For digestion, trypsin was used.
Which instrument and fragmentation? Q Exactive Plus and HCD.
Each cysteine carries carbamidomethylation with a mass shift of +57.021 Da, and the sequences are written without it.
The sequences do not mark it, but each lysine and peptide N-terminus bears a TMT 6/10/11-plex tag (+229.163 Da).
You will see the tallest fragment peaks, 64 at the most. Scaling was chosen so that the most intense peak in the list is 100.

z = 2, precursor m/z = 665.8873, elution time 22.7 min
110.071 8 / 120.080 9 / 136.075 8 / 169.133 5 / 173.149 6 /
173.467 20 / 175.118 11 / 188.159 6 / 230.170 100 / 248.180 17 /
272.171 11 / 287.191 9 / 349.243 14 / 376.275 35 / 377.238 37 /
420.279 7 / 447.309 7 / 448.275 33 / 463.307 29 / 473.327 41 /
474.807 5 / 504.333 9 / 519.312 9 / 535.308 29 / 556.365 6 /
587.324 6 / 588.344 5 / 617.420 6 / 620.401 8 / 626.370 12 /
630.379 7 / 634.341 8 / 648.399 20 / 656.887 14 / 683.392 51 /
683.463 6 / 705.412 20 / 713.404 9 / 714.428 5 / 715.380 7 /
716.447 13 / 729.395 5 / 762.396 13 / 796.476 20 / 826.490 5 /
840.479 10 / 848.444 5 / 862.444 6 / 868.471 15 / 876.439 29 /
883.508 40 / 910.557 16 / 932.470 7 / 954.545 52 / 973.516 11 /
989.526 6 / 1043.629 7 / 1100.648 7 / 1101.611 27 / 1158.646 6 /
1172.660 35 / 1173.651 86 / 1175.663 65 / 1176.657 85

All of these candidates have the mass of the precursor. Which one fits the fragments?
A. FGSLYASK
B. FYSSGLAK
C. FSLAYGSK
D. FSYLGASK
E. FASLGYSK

Final answer: E, FASLGYSK. Matched fragment ions of the b and y series: 5 for A, 5 for B, 7 for C, 5 for D and 12 for E.

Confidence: 0.90
Peak identities:
376.28 → y1
463.31 → y2
626.37 → y3
683.39 → y4
796.48 → y5
883.51 → y6
954.55 → y7
377.24 → b1
448.28 → b2
535.31 → b3
705.41 → b5
868.47 → b6
630.38 → b4-H2O
349.24 → a1
420.28 → a2
840.48 → a6
656.89 → prec-H2O^2+
120.08 → imm. F
136.08 → imm. Y
230.17 → cleaved tag